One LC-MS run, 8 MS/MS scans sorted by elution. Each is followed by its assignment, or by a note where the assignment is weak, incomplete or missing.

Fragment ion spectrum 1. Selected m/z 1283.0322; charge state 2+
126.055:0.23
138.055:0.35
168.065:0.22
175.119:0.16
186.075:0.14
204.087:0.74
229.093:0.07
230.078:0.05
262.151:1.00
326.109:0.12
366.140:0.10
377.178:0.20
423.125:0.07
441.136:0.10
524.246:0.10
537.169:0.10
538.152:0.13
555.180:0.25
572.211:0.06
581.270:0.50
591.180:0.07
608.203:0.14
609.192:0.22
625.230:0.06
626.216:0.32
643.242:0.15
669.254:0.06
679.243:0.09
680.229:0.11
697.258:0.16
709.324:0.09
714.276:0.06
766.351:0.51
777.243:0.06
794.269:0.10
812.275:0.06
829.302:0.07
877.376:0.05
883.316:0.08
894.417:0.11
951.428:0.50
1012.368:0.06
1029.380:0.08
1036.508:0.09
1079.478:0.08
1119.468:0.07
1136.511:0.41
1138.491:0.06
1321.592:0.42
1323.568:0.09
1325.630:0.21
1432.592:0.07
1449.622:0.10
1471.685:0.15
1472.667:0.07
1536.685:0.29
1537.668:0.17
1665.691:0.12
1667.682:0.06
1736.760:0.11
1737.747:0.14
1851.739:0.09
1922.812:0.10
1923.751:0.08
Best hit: GGGGN(+0.98)NNAADAESQGQGQGQGQGFDSR
Confidence: 0.55
Next best: GGGGNN(+0.98)NAADAESQGQGQGQGQGFDSR (confidence 0.35)
Identified fragments (first sequence):
| m/z | ion |
|---|---|
| 175.119 | y1+ |
| 229.093 | b4+ |
| 230.078 | int N(+0.98)N |
| 262.151 | y2+ |
| 326.109 | b5-H2O+ |
| 377.178 | y3+ |
| 441.136 | b6-NH3+ |
| 524.246 | y4+ |
| 555.180 | b7-NH3+ |
| 572.211 | b7+ |
| 581.270 | y5+ |
| 625.230 | b8-H2O+ |
| 626.216 | b8-NH3+ |
| 643.242 | b8+ |
| 697.258 | b9-NH3+ |
| 709.324 | y6+ |
| 714.276 | b9+ |
| 766.351 | y7+ |
| 812.275 | b10-NH3+ |
| 829.302 | b10+ |
| 877.376 | y8-NH3+ |
| 883.316 | b11-NH3+ |
| 894.417 | y8+ |
| 951.428 | y9+ |
| 1012.368 | b12-NH3+ |
| 1029.380 | b12+ |
| 1079.478 | y10+ |
| 1119.468 | y11-NH3+ |
| 1136.511 | y11+ |
| 1321.592 | y13+ |
| 1432.592 | y14-NH3+ |
| 1449.622 | y14+ |
| 1536.685 | y15+ |
| 1665.691 | y16+ |
| 1736.760 | y17+ |
| 1922.812 | y19+ |

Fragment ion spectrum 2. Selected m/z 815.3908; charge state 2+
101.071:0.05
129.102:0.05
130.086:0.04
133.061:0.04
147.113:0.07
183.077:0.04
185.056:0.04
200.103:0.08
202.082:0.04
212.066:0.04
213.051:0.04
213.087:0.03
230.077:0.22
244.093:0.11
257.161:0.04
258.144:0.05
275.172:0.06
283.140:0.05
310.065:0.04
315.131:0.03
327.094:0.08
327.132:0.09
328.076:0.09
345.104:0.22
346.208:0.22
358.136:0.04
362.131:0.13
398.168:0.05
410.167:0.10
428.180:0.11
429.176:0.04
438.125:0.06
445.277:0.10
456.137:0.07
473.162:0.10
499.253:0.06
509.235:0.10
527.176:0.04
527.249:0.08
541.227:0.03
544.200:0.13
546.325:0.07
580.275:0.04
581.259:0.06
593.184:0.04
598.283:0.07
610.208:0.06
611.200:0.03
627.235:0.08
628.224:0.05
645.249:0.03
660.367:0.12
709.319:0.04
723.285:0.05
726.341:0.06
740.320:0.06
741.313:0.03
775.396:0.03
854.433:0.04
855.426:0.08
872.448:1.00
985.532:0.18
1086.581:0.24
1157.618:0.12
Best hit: NN(+0.98)DQATLPDNTVAQK
Confidence: 0.90
Next best: N(+0.98)NDQATLPDNTVAQK (confidence 0.10)
Mass error: +1.7 ppm
Share of listed intensity explained: 78%
Identified fragments (first sequence):
| m/z | ion |
|---|---|
| 101.071 | Q immonium |
| 129.102 | y1-H2O+ |
| 130.086 | y1-NH3+ |
| 147.113 | y1+ |
| 200.103 | int QA |
| 202.082 | a2+ |
| 212.066 | b2-H2O+ |
| 213.051 | b2-NH3+ |
| 213.087 | int PD |
| 230.077 | b2+ |
| 244.093 | int DQ |
| 257.161 | y2-H2O+ |
| 258.144 | y2-NH3+ |
| 275.172 | y2+ |
| 315.131 | int DQA |
| 327.094 | b3-H2O+ |
| 327.132 | int PDN |
| 328.076 | b3-NH3+ |
| 345.104 | b3+ |
| 346.208 | y3+ |
| 428.180 | int PDNT |
| 445.277 | y4+ |
| 456.137 | b4-NH3+ |
| 473.162 | b4+ |
| 527.176 | b5-NH3+ |
| 527.249 | int PDNTV |
| 544.200 | b5+ |
| 546.325 | y5+ |
| 598.283 | int PDNTVA |
| 627.235 | b6-H2O+ |
| 628.224 | b6-NH3+ |
| 645.249 | b6+ |
| 660.367 | y6+ |
| 740.320 | b7-H2O+ |
| 775.396 | y7+ |
| 854.433 | y8-H2O+ |
| 855.426 | y8-NH3+ |
| 872.448 | y8+ |
| 985.532 | y9+ |
| 1086.581 | y10+ |
| 1157.618 | y11+ |

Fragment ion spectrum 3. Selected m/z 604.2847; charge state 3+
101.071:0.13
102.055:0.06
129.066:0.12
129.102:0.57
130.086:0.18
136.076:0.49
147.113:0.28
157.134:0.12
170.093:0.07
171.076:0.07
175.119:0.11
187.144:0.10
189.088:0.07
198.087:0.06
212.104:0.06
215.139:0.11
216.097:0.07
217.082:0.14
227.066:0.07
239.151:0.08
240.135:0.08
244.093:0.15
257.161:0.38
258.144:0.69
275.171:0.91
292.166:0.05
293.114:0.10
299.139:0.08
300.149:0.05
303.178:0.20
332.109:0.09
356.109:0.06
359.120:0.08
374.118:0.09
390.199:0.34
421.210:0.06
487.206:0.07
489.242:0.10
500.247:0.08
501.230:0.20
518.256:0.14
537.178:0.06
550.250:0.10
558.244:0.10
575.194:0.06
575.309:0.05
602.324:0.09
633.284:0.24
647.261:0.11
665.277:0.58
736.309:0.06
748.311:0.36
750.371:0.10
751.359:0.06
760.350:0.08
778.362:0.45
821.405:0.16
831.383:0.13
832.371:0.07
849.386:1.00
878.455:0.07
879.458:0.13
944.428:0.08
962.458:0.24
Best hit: KYEEDLALTDDQN(+0.98)QK
Confidence: 0.99
Mass error: +3.0 ppm
Share of listed intensity explained: 70%
Identified fragments:
| m/z | ion |
|---|---|
| 101.071 | Q immonium |
| 102.055 | E immonium |
| 129.102 | y1-H2O+ |
| 130.086 | y1-NH3+ |
| 136.076 | Y immonium |
| 147.113 | y1+ |
| 187.144 | int LT-CO |
| 189.088 | int TD-CO |
| 215.139 | int LT |
| 216.097 | int DQ-CO |
| 217.082 | int TD |
| 244.093 | int DQ |
| 257.161 | y2-H2O+ |
| 258.144 | y2-NH3+ |
| 275.171 | y2+ |
| 292.166 | b2+ |
| 293.114 | int YE |
| 332.109 | int TDD |
| 356.109 | int EED-H2O |
| 359.120 | int DDQ |
| 374.118 | int EED |
| 390.199 | y3+ |
| 421.210 | b3+ |
| 487.206 | int EEDL |
| 500.247 | y4-H2O+ |
| 501.230 | y4-NH3+ |
| 518.256 | y4+ |
| 550.250 | b4+ |
| 633.284 | y5+ |
| 647.261 | b5-H2O+ |
| 665.277 | b5+ |
| 748.311 | y6+ |
| 750.371 | a6+ |
| 778.362 | b6+ |
| 831.383 | b7-H2O+ |
| 832.371 | b7-NH3+ |
| 944.428 | y8-H2O+ |

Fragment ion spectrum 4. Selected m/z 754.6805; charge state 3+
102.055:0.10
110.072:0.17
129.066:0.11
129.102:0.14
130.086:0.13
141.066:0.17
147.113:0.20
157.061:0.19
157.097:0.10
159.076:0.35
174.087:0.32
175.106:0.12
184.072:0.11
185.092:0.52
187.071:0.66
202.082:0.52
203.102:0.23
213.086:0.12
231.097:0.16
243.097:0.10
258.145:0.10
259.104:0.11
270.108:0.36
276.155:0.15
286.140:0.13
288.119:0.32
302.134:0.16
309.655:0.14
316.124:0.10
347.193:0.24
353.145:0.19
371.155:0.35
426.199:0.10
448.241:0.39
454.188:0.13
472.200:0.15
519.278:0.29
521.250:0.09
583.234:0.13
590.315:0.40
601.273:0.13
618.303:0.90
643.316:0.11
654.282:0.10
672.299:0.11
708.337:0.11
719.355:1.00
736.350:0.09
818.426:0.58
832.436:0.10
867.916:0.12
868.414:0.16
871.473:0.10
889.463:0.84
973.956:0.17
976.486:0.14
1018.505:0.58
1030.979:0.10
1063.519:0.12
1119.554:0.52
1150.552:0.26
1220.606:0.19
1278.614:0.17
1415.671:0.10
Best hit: NSGGPN(+0.98)GVYHQSSGSLTPTMNR
Confidence: 0.95
Mass error: +2.9 ppm
Share of listed intensity explained: 37%
Identified fragments:
| m/z | ion |
|---|---|
| 110.072 | H immonium |
| 174.087 | a2+ |
| 184.072 | b2-H2O+ |
| 202.082 | b2+ |
| 258.145 | int GSL |
| 259.104 | b3+ |
| 270.108 | int GPN(+0.98) |
| 309.655 | y5++ |
| 316.124 | b4+ |
| 521.250 | y4+ |
| 601.273 | y5-NH3+ |
| 618.303 | y5+ |
| 708.337 | y13++ |
| 719.355 | y6+ |
| 832.436 | y7+ |
| 867.916 | y16++ |
| 868.414 | y16++ iso1 |
| 973.956 | y18++ |
| 976.486 | y9+ |
| 1030.979 | y20++ |
| 1063.519 | y10+ |
| 1150.552 | y11+ |
| 1278.614 | y12+ |
| 1415.671 | y13+ |

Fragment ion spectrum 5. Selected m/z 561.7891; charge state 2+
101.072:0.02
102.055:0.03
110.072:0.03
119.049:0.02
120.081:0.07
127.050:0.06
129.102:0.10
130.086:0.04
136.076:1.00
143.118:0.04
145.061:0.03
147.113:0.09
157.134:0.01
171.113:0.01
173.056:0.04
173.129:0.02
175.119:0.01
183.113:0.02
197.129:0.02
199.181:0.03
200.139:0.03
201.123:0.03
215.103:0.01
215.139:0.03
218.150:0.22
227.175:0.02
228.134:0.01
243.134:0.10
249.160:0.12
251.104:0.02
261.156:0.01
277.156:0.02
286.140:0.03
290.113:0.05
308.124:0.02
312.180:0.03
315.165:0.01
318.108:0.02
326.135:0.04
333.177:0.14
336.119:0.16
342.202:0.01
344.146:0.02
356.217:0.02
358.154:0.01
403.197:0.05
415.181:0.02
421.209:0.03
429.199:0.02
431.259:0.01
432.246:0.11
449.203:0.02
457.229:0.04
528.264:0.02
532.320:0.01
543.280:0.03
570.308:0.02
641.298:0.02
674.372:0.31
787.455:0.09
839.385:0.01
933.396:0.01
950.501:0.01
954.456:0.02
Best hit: GDYILEVN(+0.98)AK
Confidence: 0.99
Mass error: +2.8 ppm
Share of listed intensity explained: 82%
Identified fragments:
| m/z | ion |
|---|---|
| 102.055 | E immonium |
| 129.102 | y1-H2O+ |
| 130.086 | y1-NH3+ |
| 136.076 | Y immonium |
| 145.061 | a2+ |
| 147.113 | y1+ |
| 173.056 | b2+ |
| 199.181 | int IL-CO |
| 200.139 | y2-H2O+ |
| 201.123 | y2-NH3+ |
| 215.103 | int VN(+0.98) |
| 215.139 | int LE-CO |
| 218.150 | y2+ |
| 227.175 | int IL |
| 243.134 | int LE |
| 249.160 | int YI-CO |
| 277.156 | int YI |
| 286.140 | int VN(+0.98)A |
| 308.124 | a3+ |
| 315.165 | y3-H2O+ |
| 318.108 | b3-H2O+ |
| 326.135 | int EVN(+0.98)-H2O |
| 333.177 | y3+ |
| 336.119 | b3+ |
| 342.202 | int LEV |
| 344.146 | int EVN(+0.98) |
| 356.217 | int ILE |
| 415.181 | int EVN(+0.98)A |
| 421.209 | a4+ |
| 432.246 | y4+ |
| 449.203 | b4+ |
| 457.229 | int LEVN(+0.98) |
| 543.280 | y5-H2O+ |
| 674.372 | y6+ |
| 787.455 | y7+ |

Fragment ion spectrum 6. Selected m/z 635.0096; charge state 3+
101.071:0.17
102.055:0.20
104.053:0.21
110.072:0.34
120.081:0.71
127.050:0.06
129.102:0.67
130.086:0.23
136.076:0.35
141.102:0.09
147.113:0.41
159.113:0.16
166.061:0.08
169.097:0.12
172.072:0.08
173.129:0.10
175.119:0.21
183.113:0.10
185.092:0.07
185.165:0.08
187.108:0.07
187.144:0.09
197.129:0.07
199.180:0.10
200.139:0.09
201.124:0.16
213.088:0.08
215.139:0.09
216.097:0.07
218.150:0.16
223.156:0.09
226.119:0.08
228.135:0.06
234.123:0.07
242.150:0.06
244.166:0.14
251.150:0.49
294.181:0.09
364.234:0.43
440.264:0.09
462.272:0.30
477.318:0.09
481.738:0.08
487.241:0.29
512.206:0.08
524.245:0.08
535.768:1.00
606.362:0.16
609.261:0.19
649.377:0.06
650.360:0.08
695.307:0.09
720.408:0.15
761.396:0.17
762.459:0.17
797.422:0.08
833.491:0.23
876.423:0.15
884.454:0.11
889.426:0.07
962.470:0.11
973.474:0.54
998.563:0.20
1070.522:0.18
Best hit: LHIIEVGAPPN(+0.98)GNQPFAK
Confidence: 0.98
Mass error: +3.7 ppm
Share of listed intensity explained: 71%
Identified fragments:
| m/z | ion |
|---|---|
| 101.071 | Q immonium |
| 102.055 | E immonium |
| 110.072 | H immonium |
| 120.081 | F immonium |
| 129.102 | y1-H2O+ |
| 130.086 | y1-NH3+ |
| 141.102 | int AP-CO |
| 147.113 | y1+ |
| 169.097 | int AP |
| 172.072 | int GN |
| 183.113 | y3++ |
| 185.092 | int PN(+0.98)-CO |
| 200.139 | y2-H2O+ |
| 201.124 | y2-NH3+ |
| 213.088 | int PN(+0.98) |
| 218.150 | y2+ |
| 223.156 | a2+ |
| 226.119 | int QP |
| 228.135 | int VGA |
| 251.150 | b2+ |
| 364.234 | b3+ |
| 462.272 | y4+ |
| 477.318 | b4+ |
| 487.241 | y9++ |
| 535.768 | y10++ |
| 606.362 | b5+ |
| 609.261 | int PPN(+0.98)GNQ |
| 761.396 | y7+ |
| 762.459 | b7+ |
| 833.491 | b8+ |
| 876.423 | y8+ |
| 973.474 | y9+ |
| 1070.522 | y10+ |

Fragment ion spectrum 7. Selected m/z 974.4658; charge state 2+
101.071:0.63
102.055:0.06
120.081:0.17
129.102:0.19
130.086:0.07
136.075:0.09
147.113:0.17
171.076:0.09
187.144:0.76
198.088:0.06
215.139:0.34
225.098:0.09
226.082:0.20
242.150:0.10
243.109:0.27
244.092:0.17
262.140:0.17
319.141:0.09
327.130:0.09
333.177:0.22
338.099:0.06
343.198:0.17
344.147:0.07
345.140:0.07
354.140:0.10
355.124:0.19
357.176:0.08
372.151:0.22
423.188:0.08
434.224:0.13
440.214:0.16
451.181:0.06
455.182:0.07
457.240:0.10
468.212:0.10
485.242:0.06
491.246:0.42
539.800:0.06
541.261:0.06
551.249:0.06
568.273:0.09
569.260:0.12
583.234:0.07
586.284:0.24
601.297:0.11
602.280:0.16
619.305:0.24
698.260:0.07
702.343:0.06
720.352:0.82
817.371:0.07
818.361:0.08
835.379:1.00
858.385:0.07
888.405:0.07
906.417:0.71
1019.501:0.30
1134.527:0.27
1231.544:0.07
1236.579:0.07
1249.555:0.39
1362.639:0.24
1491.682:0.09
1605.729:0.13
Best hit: TLQNELDDLAN(+0.98)TQGTADK
Confidence: 0.99
Mass error: +5.2 ppm
Share of listed intensity explained: 87%
Identified fragments:
| m/z | ion |
|---|---|
| 101.071 | Q immonium |
| 102.055 | E immonium |
| 129.102 | y1-H2O+ |
| 130.086 | y1-NH3+ |
| 147.113 | y1+ |
| 187.144 | a2+ |
| 215.139 | b2+ |
| 226.082 | int NE-H2O |
| 242.150 | int LQ |
| 243.109 | int QN |
| 244.092 | int NE |
| 262.140 | y2+ |
| 327.130 | int N(+0.98)TQ-H2O |
| 333.177 | y3+ |
| 343.198 | b3+ |
| 344.147 | int LDD |
| 345.140 | int N(+0.98)TQ |
| 354.140 | int QNE-H2O |
| 357.176 | int NEL |
| 372.151 | int QNE |
| 434.224 | y4+ |
| 440.214 | b4-NH3+ |
| 457.240 | b4+ |
| 491.246 | y5+ |
| 568.273 | b5-H2O+ |
| 569.260 | b5-NH3+ |
| 586.284 | b5+ |
| 601.297 | y6-H2O+ |
| 602.280 | y6-NH3+ |
| 619.305 | y6+ |
| 702.343 | y7-H2O+ |
| 720.352 | y7+ |
| 817.371 | y8-H2O+ |
| 818.361 | y8-NH3+ |
| 835.379 | y8+ |
| 858.385 | y16-H2O++ |
| 888.405 | y9-H2O+ |
| 906.417 | y9+ |
| 1019.501 | y10+ |
| 1134.527 | y11+ |
| 1231.544 | y12-H2O+ |
| 1249.555 | y12+ |
| 1362.639 | y13+ |
| 1491.682 | y14+ |
| 1605.729 | y15+ |

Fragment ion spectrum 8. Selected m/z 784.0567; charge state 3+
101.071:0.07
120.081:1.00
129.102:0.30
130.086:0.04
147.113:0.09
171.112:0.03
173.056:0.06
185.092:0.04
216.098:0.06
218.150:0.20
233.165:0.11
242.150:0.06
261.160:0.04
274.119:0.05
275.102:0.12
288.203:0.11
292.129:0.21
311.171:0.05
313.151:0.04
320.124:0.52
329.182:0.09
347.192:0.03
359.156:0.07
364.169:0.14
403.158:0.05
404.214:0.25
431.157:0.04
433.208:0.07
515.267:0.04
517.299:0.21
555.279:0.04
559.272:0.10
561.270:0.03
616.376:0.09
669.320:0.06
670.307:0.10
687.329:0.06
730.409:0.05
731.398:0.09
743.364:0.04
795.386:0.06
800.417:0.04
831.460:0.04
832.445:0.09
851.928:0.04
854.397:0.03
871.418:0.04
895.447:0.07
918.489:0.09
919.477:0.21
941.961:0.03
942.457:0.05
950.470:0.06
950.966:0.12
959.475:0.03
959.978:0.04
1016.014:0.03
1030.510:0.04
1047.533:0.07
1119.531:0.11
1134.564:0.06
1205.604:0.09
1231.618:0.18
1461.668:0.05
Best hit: N(+0.98)GFIQSLKDDPSQSTN(+0.98)VLGEAK
Confidence: 0.90
Next best: N(+0.98)GFIQSLKDDPSQ(+0.98)STNVLGEAK (confidence 0.05)
Mass error: +6.2 ppm
Share of listed intensity explained: 78%
Identified fragments (first sequence):
| m/z | ion |
|---|---|
| 101.071 | Q immonium |
| 120.081 | F immonium |
| 129.102 | y1-H2O+ |
| 130.086 | y1-NH3+ |
| 147.113 | y1+ |
| 171.112 | int LG |
| 173.056 | b2+ |
| 185.092 | int PS |
| 216.098 | int QS |
| 218.150 | y2+ |
| 233.165 | int FI-CO |
| 242.150 | int IQ |
| 261.160 | int FI |
| 292.129 | a3+ |
| 313.151 | int PSQ |
| 320.124 | b3+ |
| 329.182 | y3-H2O+ |
| 347.192 | y3+ |
| 359.156 | int KDD |
| 404.214 | y4+ |
| 433.208 | b4+ |
| 515.267 | y10-H2O++ |
| 517.299 | y5+ |
| 559.272 | y11-NH3++ |
| 561.270 | b5+ |
| 731.398 | y7+ |
| 795.386 | y15++ |
| 832.445 | y8+ |
| 851.928 | y16++ |
| 895.447 | y17++ |
| 919.477 | y9+ |
| 950.470 | y18-H2O++ |
| 950.966 | y18-NH3++ |
| 959.475 | y18++ |
| 959.978 | y18++ iso1 |
| 1016.014 | y19++ |
| 1030.510 | y10-NH3+ |
| 1047.533 | y10+ |
| 1119.531 | b10+ |
| 1134.564 | y11+ |
| 1231.618 | y12+ |
| 1461.668 | y14+ |

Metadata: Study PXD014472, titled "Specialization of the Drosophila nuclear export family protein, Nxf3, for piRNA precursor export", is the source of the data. This one is from Drosophila melanogaster. The study asks how piRNA precursors from dual-strand clusters in Drosophila ovaries are exported from the nucleus, and identifies Bootlegger and Nxf3 as required factors. Nxf3 was immunoprecipitated from wild-type ovaries and its co-purifying proteins were identified by mass spectrometry. The sample: strain: w1118; material: ovary; genotype: wild type (control); time: 3-5 days old; treatment: Nxf3 immunoprecipitation; extract: anti-Nxf3 immunoprecipitate, on-bead trypsin digest. The peptides come from proteins digested with trypsin. These are HCD spectra acquired on Q Exactive HF.